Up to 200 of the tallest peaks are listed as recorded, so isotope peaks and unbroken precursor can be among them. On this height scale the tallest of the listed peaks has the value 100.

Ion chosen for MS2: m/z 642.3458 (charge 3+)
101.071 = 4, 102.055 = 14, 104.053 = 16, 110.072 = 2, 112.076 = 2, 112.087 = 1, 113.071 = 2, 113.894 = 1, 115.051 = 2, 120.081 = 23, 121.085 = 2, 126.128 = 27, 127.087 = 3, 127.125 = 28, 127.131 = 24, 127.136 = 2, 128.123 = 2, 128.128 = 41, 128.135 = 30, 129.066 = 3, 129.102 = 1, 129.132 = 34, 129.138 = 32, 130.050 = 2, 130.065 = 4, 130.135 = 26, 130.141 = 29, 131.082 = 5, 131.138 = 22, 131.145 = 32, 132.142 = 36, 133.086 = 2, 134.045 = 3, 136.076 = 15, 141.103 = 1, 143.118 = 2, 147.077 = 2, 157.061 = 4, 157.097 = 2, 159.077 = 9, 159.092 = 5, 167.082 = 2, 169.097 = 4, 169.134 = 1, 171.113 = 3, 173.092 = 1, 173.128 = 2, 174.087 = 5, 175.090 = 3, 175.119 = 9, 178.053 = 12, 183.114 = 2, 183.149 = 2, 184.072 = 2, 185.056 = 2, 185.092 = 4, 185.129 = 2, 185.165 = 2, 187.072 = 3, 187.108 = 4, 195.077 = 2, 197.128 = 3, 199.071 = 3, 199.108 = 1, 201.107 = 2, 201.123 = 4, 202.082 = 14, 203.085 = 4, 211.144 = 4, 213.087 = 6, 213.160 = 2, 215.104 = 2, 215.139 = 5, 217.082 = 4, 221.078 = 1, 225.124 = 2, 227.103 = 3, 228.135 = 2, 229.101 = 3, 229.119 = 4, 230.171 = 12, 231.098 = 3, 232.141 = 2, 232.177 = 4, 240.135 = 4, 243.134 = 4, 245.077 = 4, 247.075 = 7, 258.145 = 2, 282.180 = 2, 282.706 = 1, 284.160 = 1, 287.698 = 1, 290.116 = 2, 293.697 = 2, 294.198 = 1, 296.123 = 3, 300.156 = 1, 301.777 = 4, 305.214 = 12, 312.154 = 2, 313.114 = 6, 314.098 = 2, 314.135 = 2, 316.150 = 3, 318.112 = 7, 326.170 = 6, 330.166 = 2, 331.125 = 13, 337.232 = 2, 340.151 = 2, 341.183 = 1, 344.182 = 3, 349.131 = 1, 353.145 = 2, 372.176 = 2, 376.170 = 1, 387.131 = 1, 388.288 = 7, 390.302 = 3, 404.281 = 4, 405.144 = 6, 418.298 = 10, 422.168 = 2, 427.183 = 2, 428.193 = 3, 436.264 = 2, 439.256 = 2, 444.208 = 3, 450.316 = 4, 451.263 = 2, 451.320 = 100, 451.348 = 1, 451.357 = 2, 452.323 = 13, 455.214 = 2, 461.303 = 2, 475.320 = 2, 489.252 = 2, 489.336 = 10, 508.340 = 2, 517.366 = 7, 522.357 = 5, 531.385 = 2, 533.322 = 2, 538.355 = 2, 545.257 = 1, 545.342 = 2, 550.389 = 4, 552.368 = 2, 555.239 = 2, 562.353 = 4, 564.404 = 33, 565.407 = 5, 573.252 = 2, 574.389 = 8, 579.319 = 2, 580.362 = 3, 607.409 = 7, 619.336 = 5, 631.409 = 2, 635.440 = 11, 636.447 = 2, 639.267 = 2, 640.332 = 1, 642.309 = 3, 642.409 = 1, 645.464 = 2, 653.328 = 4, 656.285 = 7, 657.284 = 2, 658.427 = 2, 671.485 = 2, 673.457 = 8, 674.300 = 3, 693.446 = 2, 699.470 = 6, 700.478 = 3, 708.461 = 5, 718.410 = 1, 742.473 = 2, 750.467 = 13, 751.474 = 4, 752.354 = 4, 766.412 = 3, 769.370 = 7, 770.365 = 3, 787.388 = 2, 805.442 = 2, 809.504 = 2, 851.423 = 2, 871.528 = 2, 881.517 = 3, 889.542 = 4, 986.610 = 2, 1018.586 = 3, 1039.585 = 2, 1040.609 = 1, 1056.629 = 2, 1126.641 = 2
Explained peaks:
451.320  y1
564.404  y2
282.706  y2++
635.440  y3
750.467  y4
881.517  y5
1039.585  y7
202.082  b2
331.125  b3
444.208  b4
573.252  b5
674.300  b6
787.388  b7
184.072  b2-H2O
185.056  b2-NH3
313.114  b3-H2O
314.098  b3-NH3
427.183  b4-NH3
555.239  b5-H2O
656.285  b6-H2O
769.370  b7-H2O
174.087  a2
545.257  a5
240.135  VSA-H2O internal
258.145  VSA internal
290.116  SAM internal
300.156  DAL internal
312.154  SEI-H2O internal
318.112  AMD internal
326.170  IET-H2O internal
330.166  SEI internal
344.182  IET internal
372.176  EIE internal
405.144  SAMD internal
102.055  imm E
104.053  imm M
305.214  whole tag
126.128  reporter
127.125  reporter
127.131  reporter
127.136  reporter
128.123  reporter
128.128  reporter
128.135  reporter
129.132  reporter
129.138  reporter
130.135  reporter
130.141  reporter
131.138  reporter
131.145  reporter
132.142  reporter
203.085  b2 13C
452.323  y1 13C
565.407  y2 13C
636.447  y3 13C
657.284  b6-H2O 13C
751.474  y4 13C
Best candidate: NSEIETLVSAMDALK[TMTpro]
Match confidence: 99%
PTMs: a TMTpro tag on K15; Chemical formula: C76[13C]7H142N18[15N]2O29S; Share of listed intensity explained: 60%; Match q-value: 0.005; Order taken from the database: N1-S2, S9-A10

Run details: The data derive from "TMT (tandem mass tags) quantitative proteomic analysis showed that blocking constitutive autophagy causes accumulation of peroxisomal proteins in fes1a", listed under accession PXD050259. Sample: Arabidopsis thaliana. Conditions of this sample: material: seedlings; medium: MS solid medium. Peptides were produced with trypsin as the protease. Instrument: Q Exactive HF; fragmentation: HCD.